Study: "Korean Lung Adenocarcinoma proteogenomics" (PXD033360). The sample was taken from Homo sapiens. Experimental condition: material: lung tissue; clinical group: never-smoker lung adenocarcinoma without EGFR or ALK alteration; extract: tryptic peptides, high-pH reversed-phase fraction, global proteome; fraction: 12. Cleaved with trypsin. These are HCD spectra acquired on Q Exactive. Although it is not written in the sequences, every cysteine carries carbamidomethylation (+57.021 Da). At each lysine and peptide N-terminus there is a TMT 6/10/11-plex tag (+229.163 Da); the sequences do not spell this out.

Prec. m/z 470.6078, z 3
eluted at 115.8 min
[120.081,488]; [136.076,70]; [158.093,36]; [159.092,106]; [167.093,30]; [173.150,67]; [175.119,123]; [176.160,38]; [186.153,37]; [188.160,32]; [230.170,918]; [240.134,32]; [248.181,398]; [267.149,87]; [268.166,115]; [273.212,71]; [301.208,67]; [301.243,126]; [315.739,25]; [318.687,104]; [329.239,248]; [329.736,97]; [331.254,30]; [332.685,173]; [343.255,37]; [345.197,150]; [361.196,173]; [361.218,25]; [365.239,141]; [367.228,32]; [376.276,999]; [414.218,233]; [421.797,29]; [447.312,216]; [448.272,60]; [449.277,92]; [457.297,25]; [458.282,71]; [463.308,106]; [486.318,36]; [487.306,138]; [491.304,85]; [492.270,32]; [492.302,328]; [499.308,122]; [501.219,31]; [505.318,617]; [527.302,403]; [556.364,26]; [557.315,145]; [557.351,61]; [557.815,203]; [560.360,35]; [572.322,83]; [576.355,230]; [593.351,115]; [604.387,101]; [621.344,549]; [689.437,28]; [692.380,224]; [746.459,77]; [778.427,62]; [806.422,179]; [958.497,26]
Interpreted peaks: 376.276 y1; 505.318 y2; 604.387 y3; 361.196 y7^3; 329.239 b1; 492.302 b2; 621.344 b3; 692.380 b4; 806.422 b5; 487.306 y2-H2O; 301.243 a1; 593.351 a3; 778.427 a5; 136.076 imm Y; 230.170 cleaved tag
Matches: {"VYEANVEK": "confident, 99%"}
PTMs: only the fixed ones
Chemical formula: C58[13C]8H106N12[15N]2O19
Bonds covered: 7 of 7
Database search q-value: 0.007
Source protein: Arf-GAP with coiled-coil, ANK repeat and PH domain-containing protein 2 (ACAP2, Q15057)
Species: Homo sapiens
Neutral mass: 1408.802 Da
Order not shown by the fragments: none